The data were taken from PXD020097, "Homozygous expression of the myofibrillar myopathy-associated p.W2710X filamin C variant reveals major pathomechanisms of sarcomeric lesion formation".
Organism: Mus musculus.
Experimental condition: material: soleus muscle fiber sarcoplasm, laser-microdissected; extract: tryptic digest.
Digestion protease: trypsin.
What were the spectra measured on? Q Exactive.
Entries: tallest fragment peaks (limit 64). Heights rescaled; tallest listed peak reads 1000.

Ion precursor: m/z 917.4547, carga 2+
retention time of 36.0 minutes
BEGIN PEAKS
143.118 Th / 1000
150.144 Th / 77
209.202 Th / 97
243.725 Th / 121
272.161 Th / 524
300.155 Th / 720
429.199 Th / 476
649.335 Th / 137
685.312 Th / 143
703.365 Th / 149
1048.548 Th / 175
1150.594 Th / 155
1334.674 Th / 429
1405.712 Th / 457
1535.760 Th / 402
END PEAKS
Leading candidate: (cam)-LEEAGGATSAQIEMNKK (confidence 40%)
Observed mass: 1832.895 Da
Marked peaks: {"a1+": 143.118, "a2+": 272.161, "b2+": 300.155, "b3+": 429.199, "y5+": 649.335, "b7+": 685.312, "y14++": 703.365, "y9+": 1048.548, "y13+": 1334.674, "y14+": 1405.712}